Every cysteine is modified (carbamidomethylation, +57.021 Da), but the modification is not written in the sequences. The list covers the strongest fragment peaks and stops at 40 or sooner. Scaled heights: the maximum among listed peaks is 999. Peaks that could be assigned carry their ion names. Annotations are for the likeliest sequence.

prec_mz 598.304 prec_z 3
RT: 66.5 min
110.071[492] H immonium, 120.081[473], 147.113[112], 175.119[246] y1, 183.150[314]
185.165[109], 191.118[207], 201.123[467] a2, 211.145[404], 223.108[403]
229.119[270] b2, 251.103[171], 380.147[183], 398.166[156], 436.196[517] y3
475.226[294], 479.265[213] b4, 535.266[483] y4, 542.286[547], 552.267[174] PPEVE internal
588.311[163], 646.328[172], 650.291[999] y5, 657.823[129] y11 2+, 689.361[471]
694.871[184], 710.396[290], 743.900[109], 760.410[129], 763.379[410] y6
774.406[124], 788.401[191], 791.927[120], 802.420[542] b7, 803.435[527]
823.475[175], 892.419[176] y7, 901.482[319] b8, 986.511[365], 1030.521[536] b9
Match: DILHPPEVELDVTCR, 99%
Chemical formula: C77H125N21O26S; Monoisotopic mass: 1791.8825 Da; Share of listed intensity explained: 48%; Source protein: Titin (Ttn, A2ASS6); Position in protein: 19690-19704; Protein's organism: Mus musculus; Stretches of unproven order: D1-I2, L3-H4, P5-E7, T13-C14

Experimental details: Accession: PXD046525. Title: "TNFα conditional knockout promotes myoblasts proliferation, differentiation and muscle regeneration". The analysed material came from Mus musculus. The study asks how loss of TNFα in muscle affects myoblast differentiation and which proteins in the TNFα pathway change. Primary myoblasts from floxed control and TNFα conditional knockout mice were differentiated for 2 days, and their nuclear and cytoplasmic proteins were profiled separately. The sample: material: primary myoblasts; genotype: floxed control (Tnf flox); time: 2 days differentiation; extract: nuclear protein fraction. The proteins had been digested by trypsin. Acquisition details: instrument Orbitrap Exploris 480, fragmentation HCD.